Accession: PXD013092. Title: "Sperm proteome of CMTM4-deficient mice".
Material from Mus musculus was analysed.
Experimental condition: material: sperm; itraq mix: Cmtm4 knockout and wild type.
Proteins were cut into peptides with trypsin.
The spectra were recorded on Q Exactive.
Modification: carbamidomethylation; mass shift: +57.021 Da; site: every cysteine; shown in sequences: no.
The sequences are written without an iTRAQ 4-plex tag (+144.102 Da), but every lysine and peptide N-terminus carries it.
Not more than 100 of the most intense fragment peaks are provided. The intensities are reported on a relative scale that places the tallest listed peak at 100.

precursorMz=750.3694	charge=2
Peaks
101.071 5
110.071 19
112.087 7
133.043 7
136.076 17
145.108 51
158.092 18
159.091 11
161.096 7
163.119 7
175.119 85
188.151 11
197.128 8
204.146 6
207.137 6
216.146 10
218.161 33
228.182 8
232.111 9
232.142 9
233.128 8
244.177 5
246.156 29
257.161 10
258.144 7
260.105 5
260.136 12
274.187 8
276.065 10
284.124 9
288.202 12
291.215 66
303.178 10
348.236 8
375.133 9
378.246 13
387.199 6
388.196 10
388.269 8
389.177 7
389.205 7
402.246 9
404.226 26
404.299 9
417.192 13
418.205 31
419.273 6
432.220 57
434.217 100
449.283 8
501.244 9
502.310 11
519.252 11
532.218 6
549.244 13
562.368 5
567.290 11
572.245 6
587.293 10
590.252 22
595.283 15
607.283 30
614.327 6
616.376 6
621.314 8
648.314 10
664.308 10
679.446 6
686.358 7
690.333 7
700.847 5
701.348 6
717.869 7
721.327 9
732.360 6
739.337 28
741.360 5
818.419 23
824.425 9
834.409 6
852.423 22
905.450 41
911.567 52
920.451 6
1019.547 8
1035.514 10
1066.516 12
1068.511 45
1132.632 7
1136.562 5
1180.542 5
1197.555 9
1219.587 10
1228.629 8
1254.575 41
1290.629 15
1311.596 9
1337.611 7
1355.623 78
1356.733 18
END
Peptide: TGEYSGLVDCVR (secure, 99%)
Modifications: only the fixed ones
Theoretical neutral mass: 1498.7208 Da
Share of listed intensity explained: 53%
Bonds covered: 11 of 11
Protein match: Mitochondrial adenyl nucleotide antiporter SLC25A24 (Slc25a54, B1AUS6)
Observed mass: 1498.724 Da
Peak annotations: 434.217 y3; 175.119 y1; 432.220 b3; 145.108 whole tag; 1068.511 y9; 905.450 y8; 1254.575 y11; 218.161 a1; 246.156 b1; 739.337 b6; 404.226 a3; 818.419 y7; 852.423 b7; 158.092 y1-NH3; 136.076 Imm-Y; 595.283 b4; 417.192 y3-NH3; 549.244 y4; 1066.516 b9; 567.290 a4; 648.314 y5; 303.178 b2; 664.308 b5-H2O; 257.161 y2-NH3; 276.065 int(DC); 824.425 a7; 232.111 int(CV-CO); 1197.555 y10; 375.133 int(VDC); 721.327 b6-H2O; 274.187 y2; 133.043 Imm-C(cam); 112.087 Imm-R-NH3; 258.144 int(SGL); 532.218 y4-NH3; 834.409 b7-H2O; 260.105 int(CV); 741.360 prec-H2O^2